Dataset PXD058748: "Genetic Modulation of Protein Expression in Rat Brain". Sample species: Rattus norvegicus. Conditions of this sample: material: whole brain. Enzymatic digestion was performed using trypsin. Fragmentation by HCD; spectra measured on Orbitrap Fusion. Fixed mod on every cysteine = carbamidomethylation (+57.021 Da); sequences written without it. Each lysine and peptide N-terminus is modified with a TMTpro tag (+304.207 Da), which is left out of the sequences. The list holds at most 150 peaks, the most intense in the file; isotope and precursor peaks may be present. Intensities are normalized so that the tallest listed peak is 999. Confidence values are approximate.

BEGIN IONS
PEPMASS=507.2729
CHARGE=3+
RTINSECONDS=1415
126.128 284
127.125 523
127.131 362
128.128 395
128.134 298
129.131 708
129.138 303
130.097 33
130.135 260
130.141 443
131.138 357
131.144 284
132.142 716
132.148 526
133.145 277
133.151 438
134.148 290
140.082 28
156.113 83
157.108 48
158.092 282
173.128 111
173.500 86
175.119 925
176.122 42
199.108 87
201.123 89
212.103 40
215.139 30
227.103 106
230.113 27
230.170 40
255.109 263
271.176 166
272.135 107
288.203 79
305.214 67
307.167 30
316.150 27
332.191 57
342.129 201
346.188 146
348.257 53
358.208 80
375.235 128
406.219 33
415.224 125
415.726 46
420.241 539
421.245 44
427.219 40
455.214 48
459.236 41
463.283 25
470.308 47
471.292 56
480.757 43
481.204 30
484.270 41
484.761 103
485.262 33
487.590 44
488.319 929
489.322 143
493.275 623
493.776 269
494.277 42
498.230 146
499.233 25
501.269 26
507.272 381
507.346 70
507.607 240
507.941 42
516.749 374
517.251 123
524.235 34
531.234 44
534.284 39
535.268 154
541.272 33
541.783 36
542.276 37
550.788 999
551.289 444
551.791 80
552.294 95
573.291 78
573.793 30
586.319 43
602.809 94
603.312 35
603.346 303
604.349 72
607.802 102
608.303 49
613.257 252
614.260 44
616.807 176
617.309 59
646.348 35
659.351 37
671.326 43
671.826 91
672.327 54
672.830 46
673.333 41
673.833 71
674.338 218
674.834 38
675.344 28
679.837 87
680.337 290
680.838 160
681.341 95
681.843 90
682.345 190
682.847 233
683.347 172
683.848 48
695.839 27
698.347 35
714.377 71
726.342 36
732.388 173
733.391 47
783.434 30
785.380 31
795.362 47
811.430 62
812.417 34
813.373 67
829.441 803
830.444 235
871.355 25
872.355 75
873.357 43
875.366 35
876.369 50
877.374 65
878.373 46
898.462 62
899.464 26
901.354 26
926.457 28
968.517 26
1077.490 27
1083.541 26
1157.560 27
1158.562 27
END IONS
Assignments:
- 175.119: y1+
- 288.203: y2+
- 375.235: y3+
- 488.319: y4+
- 603.346: y5+
- 732.388: y6+
- 829.441: y7+
- 415.224: y7++
- 493.275: y8++
- 550.788: y9++
- 420.241: b1+
- 535.268: b2+
- 346.188: b3++
- 459.236: b5++
- 516.749: b6++
- 573.291: b7++
- 616.807: b8++
- 157.108: y1-H2O+
- 158.092: y1-NH3+
- 271.176: y2-NH3+
- 358.208: y3-NH3+
- 470.308: y4-H2O+
- 471.292: y4-NH3+
- 586.319: y5-NH3+
- 714.377: y6-H2O+
- 811.430: y7-H2O+
- 812.417: y7-NH3+
- 406.219: y7-H2O++
- 968.517: y8-NH3+
- 484.270: y8-H2O++
- 484.761: y8-NH3++
- 1083.541: y9-NH3+
- 541.783: y9-H2O++
- 542.276: y9-NH3++
- 674.338: b3-NH3+
- 607.802: b8-H2O++
- 501.269: p-H2O+++
- 507.272: p+++
- 173.128: int. LS-CO
- 199.108: int. PE-CO
- 201.123: int. LS
- 227.103: int. PE
- 272.135: int. DR
- 316.150: int. DLS
- 342.129: int. PED
- 455.214: int. PEDL
- 498.230: int. DRPE
- 305.214: whole tag
- 126.128: reporter ion
- 127.125: reporter ion
- 127.131: reporter ion
- 128.128: reporter ion
- 128.134: reporter ion
- 129.131: reporter ion
- 129.138: reporter ion
- 130.135: reporter ion
- 130.141: reporter ion
- 131.138: reporter ion
- 131.144: reporter ion
- 132.142: reporter ion
- 132.148: reporter ion
- 133.145: reporter ion
- 133.151: reporter ion
- 134.148: reporter ion
- 176.122: y1+ 13C
- 415.726: y7++ 13C
- 421.245: b1+ 13C
- 485.262: y8-NH3++ 13C
- 489.322: y4+ 13C
- 493.776: y8++ 13C
- 494.277: y8++ 13C2
- 499.233: int. DRPE 13C
- 507.607: p+++ 13C
- 507.941: p+++ 13C2
- 517.251: b6++ 13C
- 551.289: y9++ 13C
- 551.791: y9++ 13C2
- 552.294: y9++ 13C3
- 573.793: b7++ 13C
- 604.349: y5+ 13C
- 608.303: b8-H2O++ 13C
- 617.309: b8++ 13C
- 675.344: b3-NH3+ 13C
- 733.391: y6+ 13C
- 830.444: y7+ 13C
Call: DDRPEDLSLR
Estimated probability: 0.99
Modified residues: only the fixed ones
Share of listed intensity explained: 81%
Cleavages seen: 9 of 9
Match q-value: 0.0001
Precursor neutral mass: 1518.797 Da